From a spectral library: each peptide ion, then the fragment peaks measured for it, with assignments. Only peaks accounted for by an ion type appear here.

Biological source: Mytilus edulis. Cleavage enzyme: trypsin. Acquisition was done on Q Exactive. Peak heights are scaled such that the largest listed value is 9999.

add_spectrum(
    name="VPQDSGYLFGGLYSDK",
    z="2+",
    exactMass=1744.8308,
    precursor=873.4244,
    ions=[(120.081, 1150, "immonium F"), (129.102, 3106, "y1-H2O"), (136.075, 5516, "immonium Y"), (147.112, 2075, "y1"), (169.133, 822, "a2"), (197.128, 1393, "b2"), (228.135, 1043, "int. GGL"), (262.139, 1177, "y2"), (341.145, 7192, "int. PQD"), (349.170, 2078, "y3"), (512.235, 3373, "y4"), (527.248, 3365, "b5"), (625.321, 1284, "y5"), (682.331, 1387, "y6"), (739.361, 8415, "y7"), (823.888, 5190, "y15(2+)"), (886.429, 9999, "y8"), (999.506, 3375, "y9"), (1219.589, 4078, "y11"), (1306.620, 5744, "y12"), (1421.674, 6522, "y13")]
)
Conf.: very high

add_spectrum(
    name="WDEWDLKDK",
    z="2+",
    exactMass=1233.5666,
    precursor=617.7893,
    ions=[(86.096, 9999, "immonium L/I"), (102.055, 1710, "immonium E"), (129.102, 5219, "y1-H2O"), (130.085, 1146, "y1-NH3"), (147.112, 1687, "y1"), (159.091, 5434, "immonium W"), (262.138, 1131, "y2"), (302.112, 1032, "b2"), (390.237, 475, "y3"), (431.153, 655, "b3"), (472.235, 551, "int. DLKD"), (503.316, 657, "y4"), (804.418, 867, "y6"), (933.460, 793, "y7"), (1048.493, 1192, "y8")]
)
Conf.: very high

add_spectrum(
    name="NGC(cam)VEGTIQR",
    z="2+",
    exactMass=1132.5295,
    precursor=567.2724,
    ions=[(84.045, 964, "immonium E-H2O"), (86.097, 3108, "immonium L/I"), (87.055, 822, "a1"), (101.071, 871, "immonium Q"), (102.055, 698, "immonium E"), (133.043, 3540, "immonium C(cam)"), (144.076, 748, "a2"), (158.092, 578, "y1-NH3"), (172.071, 1982, "b2"), (175.119, 4665, "y1"), (218.059, 636, "int. GC(cam)"), (242.149, 713, "int. IQ"), (286.150, 962, "y2-NH3"), (303.176, 956, "y2"), (315.075, 1941, "b3-NH3"), (332.101, 4050, "b3"), (416.260, 608, "y3"), (517.307, 1060, "y4"), (574.329, 6645, "y5"), (685.359, 1660, "y6-H2O"), (703.372, 9999, "y6"), (802.440, 6762, "y7"), (962.472, 1504, "y8"), (1019.487, 619, "y9")]
)
Conf.: very high

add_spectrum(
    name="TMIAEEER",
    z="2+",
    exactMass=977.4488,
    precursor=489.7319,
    ions=[(74.060, 1229, "a1"), (84.045, 1929, "immonium E-H2O"), (86.097, 9999, "immonium L/I"), (102.055, 1045, "immonium E"), (104.053, 879, "immonium M"), (112.087, 310, "immonium R-NH3"), (157.133, 917, "int. IA-CO"), (158.092, 363, "y1-NH3"), (173.092, 488, "int. AE-CO"), (175.118, 2871, "y1"), (185.128, 655, "int. IA"), (201.087, 280, "int. AE"), (205.100, 6074, "a2"), (233.095, 2810, "b2"), (287.135, 356, "y2-NH3"), (304.161, 1589, "y2"), (433.202, 817, "y3"), (562.245, 1327, "y4"), (633.282, 5659, "y5"), (746.366, 6332, "y6")]
)
Conf.: very high

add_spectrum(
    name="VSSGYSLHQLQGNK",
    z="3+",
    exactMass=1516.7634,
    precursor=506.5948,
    ions=[(110.071, 2950, "immonium H"), (129.102, 9999, "y1-H2O"), (130.086, 2721, "y1-NH3"), (136.075, 5213, "immonium Y"), (147.112, 3321, "y1"), (159.112, 2137, "a2"), (187.107, 1318, "b2"), (318.177, 1183, "y3"), (412.721, 1230, "y7(2+)"), (559.324, 1408, "y5"), (670.348, 1004, "y6-NH3"), (687.383, 1248, "y6"), (824.437, 2624, "y7"), (1024.546, 1104, "y9")]
)
Conf.: very high